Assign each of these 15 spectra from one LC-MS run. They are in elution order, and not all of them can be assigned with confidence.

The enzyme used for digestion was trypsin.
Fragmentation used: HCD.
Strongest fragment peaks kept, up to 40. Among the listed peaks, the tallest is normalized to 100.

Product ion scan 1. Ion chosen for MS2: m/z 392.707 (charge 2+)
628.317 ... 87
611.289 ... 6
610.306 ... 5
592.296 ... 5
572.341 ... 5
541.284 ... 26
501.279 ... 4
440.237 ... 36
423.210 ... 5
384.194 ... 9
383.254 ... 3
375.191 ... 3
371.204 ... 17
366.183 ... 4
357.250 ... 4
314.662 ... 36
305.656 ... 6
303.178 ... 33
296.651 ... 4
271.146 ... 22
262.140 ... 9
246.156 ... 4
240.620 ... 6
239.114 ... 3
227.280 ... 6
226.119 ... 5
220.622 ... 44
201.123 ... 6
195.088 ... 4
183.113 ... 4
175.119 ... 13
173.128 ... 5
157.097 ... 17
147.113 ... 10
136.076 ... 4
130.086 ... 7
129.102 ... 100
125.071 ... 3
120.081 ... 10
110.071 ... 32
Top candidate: GVSTHQR
ID confidence: fair
Peaks accounted for: immonium H (110.07), a2 (129.10), b2 (157.10), y1 (175.12), b3-H2O (226.12), int TH (239.11), y4-H2O++ (262.14), y4++ (271.15), y2 (303.18), y5++ (314.66), parent-NH3++ (384.19), y3-NH3 (423.21), y3 (440.24), y4 (541.28), y5-NH3 (611.29), y5 (628.32)

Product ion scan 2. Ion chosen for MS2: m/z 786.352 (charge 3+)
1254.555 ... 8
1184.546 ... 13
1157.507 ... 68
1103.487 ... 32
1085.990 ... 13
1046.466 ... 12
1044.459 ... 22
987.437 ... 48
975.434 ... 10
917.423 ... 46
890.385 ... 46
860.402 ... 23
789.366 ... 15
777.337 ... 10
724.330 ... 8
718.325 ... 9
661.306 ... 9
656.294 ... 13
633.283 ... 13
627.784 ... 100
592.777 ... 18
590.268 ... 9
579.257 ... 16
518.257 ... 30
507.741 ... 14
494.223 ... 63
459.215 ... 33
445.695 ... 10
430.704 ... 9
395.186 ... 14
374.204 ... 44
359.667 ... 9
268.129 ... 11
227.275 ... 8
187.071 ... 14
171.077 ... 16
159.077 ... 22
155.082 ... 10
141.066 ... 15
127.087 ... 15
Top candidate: no peptide assigned

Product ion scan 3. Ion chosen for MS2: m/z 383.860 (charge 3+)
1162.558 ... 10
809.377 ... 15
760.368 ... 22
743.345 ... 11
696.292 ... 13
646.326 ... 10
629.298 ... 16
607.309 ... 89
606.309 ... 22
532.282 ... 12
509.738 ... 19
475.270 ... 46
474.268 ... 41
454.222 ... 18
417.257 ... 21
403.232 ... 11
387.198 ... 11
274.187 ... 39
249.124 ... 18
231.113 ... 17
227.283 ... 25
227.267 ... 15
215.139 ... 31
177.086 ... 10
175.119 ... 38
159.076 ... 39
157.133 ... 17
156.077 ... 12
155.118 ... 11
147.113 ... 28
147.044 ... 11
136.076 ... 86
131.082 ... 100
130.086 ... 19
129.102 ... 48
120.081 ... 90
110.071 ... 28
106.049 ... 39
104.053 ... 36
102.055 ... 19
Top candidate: LEFNNDNRK
ID confidence: firm
Peaks accounted for: immonium E (102.06), immonium F (120.08), y1-H2O (129.10), y1-NH3 (130.09), y1 (147.11), a2 (215.14), y3 (417.26), y7++ (454.22), y8-H2O++ (509.74), y4 (532.28), y5-NH3 (629.30), y5 (646.33), y6-NH3 (743.35), y6 (760.37)

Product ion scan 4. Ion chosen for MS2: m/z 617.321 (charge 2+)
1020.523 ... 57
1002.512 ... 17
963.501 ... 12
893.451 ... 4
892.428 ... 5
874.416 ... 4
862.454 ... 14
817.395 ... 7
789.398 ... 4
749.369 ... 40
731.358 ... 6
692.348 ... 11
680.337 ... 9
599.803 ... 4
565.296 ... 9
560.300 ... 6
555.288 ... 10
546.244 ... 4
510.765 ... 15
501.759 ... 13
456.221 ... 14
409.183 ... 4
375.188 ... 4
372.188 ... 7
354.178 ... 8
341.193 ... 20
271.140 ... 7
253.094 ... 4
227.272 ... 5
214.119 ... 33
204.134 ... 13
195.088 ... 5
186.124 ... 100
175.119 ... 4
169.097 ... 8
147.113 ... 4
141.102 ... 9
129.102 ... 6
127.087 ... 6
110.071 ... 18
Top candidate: NDGHAIATIHGK
ID confidence: speculative
Also possible: KEELDRMQGK, speculative
Peaks accounted for (first sequence): immonium H (110.07), y1-H2O (129.10), y1 (147.11), y2-H2O (186.12), y2 (204.13), y3 (341.19), y11++ (560.30), b9 (893.45)

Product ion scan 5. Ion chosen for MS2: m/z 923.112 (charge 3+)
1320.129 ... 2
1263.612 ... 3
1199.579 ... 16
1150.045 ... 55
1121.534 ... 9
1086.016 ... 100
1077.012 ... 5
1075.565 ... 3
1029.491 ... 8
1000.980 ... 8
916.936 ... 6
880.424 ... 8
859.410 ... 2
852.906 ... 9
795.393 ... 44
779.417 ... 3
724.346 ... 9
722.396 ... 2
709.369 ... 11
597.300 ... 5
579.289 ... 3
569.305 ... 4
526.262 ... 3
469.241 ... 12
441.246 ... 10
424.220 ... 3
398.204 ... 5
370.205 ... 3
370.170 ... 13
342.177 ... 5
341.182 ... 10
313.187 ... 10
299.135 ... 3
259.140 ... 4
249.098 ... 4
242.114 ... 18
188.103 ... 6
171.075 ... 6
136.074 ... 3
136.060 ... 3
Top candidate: no peptide assigned

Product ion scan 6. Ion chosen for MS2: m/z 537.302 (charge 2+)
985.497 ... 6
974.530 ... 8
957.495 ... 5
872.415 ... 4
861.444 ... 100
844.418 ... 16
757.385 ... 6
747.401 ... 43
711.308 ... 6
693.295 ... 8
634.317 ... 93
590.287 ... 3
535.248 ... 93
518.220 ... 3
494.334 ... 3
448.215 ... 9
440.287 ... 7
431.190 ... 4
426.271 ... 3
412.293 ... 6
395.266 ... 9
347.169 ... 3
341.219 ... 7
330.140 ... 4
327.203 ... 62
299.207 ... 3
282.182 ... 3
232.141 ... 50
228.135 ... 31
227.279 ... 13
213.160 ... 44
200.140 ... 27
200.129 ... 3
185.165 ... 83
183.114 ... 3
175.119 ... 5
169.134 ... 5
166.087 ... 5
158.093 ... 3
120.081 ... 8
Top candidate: VINRMIDGR
ID confidence: fair
Peaks accounted for: y1-NH3 (158.09), y1 (175.12), a2 (185.17), int IN-CO (200.14), b2 (213.16), int IN (228.14), y2 (232.14), a3 (299.21), b3 (327.20), y3-NH3 (330.14), y3 (347.17), y6 (747.40), y7-NH3 (844.42), y7 (861.44), y8-NH3 (957.50), y8 (974.53)

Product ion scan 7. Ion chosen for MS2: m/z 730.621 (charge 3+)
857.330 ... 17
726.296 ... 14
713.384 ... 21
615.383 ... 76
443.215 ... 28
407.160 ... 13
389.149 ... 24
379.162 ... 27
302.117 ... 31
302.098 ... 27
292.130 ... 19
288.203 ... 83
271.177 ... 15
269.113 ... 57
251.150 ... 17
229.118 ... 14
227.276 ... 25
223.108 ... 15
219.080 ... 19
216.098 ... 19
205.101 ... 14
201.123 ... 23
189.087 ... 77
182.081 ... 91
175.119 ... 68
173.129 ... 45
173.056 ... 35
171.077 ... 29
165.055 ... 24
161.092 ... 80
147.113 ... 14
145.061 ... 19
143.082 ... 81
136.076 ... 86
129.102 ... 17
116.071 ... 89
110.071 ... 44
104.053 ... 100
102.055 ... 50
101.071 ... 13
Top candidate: no peptide assigned

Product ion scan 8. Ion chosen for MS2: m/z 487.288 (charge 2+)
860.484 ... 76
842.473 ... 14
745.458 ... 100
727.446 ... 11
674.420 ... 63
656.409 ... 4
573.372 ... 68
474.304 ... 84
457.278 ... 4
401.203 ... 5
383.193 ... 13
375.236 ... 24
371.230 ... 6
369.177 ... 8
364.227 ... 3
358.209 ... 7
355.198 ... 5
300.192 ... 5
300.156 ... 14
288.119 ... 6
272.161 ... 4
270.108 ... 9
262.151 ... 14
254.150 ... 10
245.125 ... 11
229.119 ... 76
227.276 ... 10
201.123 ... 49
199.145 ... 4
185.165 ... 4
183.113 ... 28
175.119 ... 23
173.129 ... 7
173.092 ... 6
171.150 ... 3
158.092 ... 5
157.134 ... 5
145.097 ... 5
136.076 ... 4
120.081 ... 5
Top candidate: LDAVLISSR
ID confidence: tentative
Also possible: LDAVLLSSR, tentative
Peaks accounted for (first sequence): y1-NH3 (158.09), y1 (175.12), a2 (201.12), b2 (229.12), y2-NH3 (245.13), y2 (262.15), a3 (272.16), b3 (300.16), y7-H2O++ (364.23), y6-H2O (656.41), y6 (674.42), y7-H2O (727.45), y7 (745.46), y8-H2O (842.47), y8 (860.48)

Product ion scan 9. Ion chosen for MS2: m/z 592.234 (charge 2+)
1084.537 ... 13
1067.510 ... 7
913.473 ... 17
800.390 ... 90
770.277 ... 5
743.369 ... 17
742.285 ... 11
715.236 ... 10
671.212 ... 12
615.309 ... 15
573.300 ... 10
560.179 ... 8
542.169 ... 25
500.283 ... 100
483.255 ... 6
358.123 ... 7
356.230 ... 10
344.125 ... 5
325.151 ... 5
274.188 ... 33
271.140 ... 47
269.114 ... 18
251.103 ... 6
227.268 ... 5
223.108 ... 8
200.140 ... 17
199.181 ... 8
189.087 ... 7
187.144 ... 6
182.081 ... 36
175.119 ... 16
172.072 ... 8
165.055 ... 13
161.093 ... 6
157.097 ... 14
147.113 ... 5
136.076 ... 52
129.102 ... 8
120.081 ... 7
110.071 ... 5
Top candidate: no confident match

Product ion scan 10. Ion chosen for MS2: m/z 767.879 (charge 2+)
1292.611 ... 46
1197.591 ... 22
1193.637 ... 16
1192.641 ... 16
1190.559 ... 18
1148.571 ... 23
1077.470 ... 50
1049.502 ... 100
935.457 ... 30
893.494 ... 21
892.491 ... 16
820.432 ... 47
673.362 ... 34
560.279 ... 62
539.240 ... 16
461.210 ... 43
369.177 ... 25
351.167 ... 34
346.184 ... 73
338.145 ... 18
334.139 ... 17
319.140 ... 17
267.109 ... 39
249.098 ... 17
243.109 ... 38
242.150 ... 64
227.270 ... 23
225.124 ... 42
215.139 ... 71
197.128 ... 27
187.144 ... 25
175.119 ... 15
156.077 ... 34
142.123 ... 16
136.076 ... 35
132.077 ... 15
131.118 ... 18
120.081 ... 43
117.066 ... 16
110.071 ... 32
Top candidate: ELGSVNDFIVDGNR
ID confidence: firm
Peaks accounted for: immonium F (120.08), y1 (175.12), a2 (215.14), b2-H2O (225.12), y3 (346.18), b4-H2O (369.18), y4 (461.21), y5 (560.28), y6 (673.36), y7 (820.43), y8 (935.46), y9 (1049.50), y10 (1148.57)

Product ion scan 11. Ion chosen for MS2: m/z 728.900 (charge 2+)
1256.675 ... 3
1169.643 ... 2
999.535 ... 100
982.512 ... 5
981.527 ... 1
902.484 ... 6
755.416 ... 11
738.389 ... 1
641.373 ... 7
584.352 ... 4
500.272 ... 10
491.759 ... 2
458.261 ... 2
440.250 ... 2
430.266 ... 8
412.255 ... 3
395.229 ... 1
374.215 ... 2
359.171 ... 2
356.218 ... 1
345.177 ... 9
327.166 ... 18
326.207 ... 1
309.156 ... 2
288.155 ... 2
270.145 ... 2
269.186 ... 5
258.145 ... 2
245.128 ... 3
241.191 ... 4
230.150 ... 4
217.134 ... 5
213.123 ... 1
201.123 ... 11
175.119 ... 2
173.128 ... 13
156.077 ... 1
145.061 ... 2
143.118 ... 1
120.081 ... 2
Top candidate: unknown

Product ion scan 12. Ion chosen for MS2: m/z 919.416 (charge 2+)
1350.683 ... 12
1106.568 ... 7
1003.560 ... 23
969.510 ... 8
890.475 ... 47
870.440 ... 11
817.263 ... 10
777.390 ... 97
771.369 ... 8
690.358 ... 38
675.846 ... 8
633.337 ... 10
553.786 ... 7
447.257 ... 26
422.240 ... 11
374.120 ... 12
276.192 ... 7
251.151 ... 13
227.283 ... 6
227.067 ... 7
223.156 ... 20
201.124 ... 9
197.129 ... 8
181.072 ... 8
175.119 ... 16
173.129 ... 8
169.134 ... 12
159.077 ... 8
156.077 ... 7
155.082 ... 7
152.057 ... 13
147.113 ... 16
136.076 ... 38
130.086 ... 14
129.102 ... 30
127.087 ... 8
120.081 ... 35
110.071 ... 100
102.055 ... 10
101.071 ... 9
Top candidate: no peptide assigned
Some peaks fit a peptide that may have been co-isolated: EDELPFHVVAYDFGAK (2+, m/z 918.95): y1 (147.11), b3 (374.12), y4 (422.24), y7 (771.37), y8 (870.44), y9 (969.51), y10 (1106.57), y12 (1350.68)

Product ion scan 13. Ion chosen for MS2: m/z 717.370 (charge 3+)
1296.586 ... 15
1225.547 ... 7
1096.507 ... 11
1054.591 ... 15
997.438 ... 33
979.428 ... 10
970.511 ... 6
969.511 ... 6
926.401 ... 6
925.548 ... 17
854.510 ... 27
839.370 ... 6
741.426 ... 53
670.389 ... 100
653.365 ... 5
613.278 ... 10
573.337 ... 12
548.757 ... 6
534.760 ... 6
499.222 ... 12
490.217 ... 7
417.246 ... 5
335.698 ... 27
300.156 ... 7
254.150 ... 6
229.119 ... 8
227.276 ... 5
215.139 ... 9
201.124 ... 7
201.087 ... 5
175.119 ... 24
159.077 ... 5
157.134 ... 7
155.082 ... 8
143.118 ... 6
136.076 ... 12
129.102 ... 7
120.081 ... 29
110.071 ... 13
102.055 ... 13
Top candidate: GPVEHDGFSAVEAIAPGVIER
ID confidence: good
Also possible: GPLDHDGFSAVEAIAPGVIER, speculative
Peaks accounted for (first sequence): immonium E (102.06), immonium H (110.07), immonium F (120.08), b2 (155.08), int SA (159.08), y1 (175.12), int EA (201.09), int VE-CO (201.12), int VE (229.12), b3 (254.15), int AVE (300.16), y6++ (335.70), y3 (417.25), b10-H2O++ (490.22), b10++ (499.22), b11++ (548.76), y5 (573.34), b12++ (613.28), y6-NH3 (653.37), y6 (670.39), y7 (741.43), b8 (839.37), y8 (854.51), y9 (925.55), b9 (926.40), b10-H2O (979.43), b10 (997.44), y10 (1054.59), b11 (1096.51), b12 (1225.55), b13 (1296.59)

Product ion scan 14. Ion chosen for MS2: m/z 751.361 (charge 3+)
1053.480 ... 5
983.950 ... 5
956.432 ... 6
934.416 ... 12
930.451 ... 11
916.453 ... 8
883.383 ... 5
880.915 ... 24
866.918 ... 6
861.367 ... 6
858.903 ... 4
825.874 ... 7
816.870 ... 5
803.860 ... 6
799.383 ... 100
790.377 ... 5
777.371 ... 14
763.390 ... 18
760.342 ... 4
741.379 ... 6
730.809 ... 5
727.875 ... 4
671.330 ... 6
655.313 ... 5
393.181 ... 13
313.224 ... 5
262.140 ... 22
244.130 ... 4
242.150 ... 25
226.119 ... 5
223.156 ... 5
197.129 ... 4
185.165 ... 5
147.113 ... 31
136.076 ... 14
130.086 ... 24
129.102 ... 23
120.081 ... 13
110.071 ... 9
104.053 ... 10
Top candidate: unknown

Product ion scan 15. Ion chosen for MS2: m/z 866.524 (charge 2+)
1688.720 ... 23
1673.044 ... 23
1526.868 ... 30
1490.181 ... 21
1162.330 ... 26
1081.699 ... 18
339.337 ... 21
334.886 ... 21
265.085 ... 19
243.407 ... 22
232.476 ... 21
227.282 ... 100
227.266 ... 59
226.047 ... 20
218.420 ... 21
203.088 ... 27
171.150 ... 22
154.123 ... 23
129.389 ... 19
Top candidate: unidentified